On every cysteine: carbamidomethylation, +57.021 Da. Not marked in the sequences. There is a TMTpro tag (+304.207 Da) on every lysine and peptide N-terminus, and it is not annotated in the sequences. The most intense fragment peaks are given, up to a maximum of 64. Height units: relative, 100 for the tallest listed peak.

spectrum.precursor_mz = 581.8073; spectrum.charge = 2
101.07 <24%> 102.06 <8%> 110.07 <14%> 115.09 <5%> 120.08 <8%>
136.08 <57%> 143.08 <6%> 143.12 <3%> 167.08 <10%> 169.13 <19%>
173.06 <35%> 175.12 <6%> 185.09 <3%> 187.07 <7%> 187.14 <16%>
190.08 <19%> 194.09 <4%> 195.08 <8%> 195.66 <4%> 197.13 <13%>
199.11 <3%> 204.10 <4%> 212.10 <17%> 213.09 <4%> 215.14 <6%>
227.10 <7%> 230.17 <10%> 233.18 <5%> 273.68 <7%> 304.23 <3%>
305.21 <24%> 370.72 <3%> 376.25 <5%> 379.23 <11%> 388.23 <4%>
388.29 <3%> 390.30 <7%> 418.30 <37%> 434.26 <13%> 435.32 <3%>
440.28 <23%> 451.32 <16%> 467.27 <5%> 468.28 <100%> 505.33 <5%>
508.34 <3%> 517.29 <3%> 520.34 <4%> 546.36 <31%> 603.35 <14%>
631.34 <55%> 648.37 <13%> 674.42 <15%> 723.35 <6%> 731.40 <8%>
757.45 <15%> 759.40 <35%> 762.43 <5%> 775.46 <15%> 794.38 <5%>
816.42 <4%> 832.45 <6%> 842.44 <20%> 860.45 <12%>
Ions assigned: 190.08 = y2 | 468.28 = b1 | 631.34 = b2 | 759.40 = b3 | 860.45 = b4 | 173.06 = y2-NH3 | 842.44 = b4-H2O | 440.28 = a1 | 603.35 = a2 | 731.40 = a3 | 832.45 = a4 | 187.14 = internal TI-CO | 197.13 = internal TI-H2O | 215.14 = internal TI | 101.07 = imm. Q | 136.08 = imm. Y | 305.21 = intact tag
Suggested sequence: YYQTIGN (95%)
Modifications: only the fixed ones
Mass error: +0.8 ppm
Share of listed intensity explained: 54%
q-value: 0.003
Source protein: 26S proteasome non-ATPase regulatory subunit 13 (PSMD13, Q9UNM6)
Protein positions: 162-168
Taxon: Homo sapiens

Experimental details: In terms of species, the sample is from Homo sapiens. Recorded for this sample: strain: PC3; fraction: 8. Peptides were generated by digestion with trypsin. Recorded with HCD fragmentation (instrument: Q Exactive).